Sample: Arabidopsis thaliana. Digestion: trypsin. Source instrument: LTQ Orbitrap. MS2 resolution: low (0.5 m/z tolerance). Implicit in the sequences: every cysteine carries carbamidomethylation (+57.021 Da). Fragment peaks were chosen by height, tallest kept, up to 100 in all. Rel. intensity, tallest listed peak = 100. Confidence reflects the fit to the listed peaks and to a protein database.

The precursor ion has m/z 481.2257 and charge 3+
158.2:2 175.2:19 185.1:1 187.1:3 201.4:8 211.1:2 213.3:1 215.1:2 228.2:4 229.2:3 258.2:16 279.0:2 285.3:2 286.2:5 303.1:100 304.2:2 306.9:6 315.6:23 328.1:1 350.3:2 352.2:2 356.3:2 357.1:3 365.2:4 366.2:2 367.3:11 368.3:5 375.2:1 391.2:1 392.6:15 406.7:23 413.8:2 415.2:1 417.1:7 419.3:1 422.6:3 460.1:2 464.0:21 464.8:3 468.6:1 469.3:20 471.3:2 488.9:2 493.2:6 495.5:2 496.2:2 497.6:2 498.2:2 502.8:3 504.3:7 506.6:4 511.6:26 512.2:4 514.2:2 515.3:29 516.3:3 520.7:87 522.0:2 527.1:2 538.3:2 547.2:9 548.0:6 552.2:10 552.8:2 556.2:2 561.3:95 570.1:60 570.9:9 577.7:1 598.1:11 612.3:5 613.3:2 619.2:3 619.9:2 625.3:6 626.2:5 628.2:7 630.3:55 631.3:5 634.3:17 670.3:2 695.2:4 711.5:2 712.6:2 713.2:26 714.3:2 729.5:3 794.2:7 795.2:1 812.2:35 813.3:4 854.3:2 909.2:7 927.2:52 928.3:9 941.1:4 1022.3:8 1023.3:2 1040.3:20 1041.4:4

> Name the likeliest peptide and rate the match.
GETM[Oxidation]YDVDLVQR
ID confidence: firm, 99%
Could also be: none

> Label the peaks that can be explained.
- 175.2: y1
- 187.1: b2
- 258.2: y4++
- 303.1: y2
- 315.6: y5++
- 365.2: y6++
- 406.7: b7++
- 417.1: b4-H2O
- 422.6: y7++
- 464.0: b8++
- 498.2: y4-NH3
- 504.3: y8++
- 511.6: b9-H2O++
- 515.3: y4
- 516.3: y4 iso1
- 520.7: b9++
- 561.3: b10-H2O++
- 570.1: b10++
- 598.1: b5
- 612.3: y5-H2O
- 613.3: y5-H2O iso1
- 628.2: y10++
- 630.3: y5
- 631.3: y5 iso1
- 634.3: b11++
- 695.2: b6-H2O
- 713.2: b6
- 714.3: b6 iso1
- 729.5: y6
- 794.2: b7-H2O
- 795.2: b7-H2O iso1
- 812.2: b7
- 813.3: b7 iso1
- 909.2: b8-H2O
- 927.2: b8
- 928.3: b8 iso1
- 1040.3: b9
- 1041.4: b9 iso1

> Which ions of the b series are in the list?
b2, b5, b6, b7, b8, b9, b10 and b11.